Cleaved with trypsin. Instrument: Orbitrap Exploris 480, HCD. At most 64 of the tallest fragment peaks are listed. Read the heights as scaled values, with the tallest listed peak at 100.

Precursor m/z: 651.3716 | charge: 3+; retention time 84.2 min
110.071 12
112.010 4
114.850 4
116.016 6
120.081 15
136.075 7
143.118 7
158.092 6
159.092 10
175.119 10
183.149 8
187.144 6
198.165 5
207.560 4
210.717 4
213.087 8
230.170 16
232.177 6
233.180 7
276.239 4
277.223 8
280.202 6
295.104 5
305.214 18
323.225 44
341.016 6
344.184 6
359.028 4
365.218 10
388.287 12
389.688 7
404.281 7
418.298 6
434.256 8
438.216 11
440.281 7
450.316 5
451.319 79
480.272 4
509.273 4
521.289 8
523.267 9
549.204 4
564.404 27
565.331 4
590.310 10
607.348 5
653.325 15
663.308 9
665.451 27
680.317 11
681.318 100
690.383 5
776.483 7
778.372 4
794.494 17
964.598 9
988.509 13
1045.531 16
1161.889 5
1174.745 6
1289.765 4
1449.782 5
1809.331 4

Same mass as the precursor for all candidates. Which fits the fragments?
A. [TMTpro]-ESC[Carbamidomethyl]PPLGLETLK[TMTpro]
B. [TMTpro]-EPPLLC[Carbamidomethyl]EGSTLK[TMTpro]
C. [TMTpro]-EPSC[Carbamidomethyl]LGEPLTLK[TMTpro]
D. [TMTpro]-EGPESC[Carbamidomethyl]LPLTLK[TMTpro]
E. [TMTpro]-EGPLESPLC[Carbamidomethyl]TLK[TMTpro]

The answer is A, [TMTpro]-ESC[Carbamidomethyl]PPLGLETLK[TMTpro]. Matched b and y ions by option: 12 for A, 4 for B, 6 for C, 4 for D and 4 for E.

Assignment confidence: 0.99
Explained peaks:
- y1, 451.319
- y2, 564.404
- y3, 665.451
- y4, 794.494
- y6, 964.598
- y8, 1174.745
- b1, 434.256
- b2, 521.289
- b3, 681.318
- b4, 778.372
- b6, 988.509
- b7, 1045.531
- y4-H2O, 776.483
- b3-H2O, 663.308
- a3, 653.325
- internal LET, 344.184
- internal PPLG, 365.218
- internal PPLGLE, 607.348
- intact tag, 305.214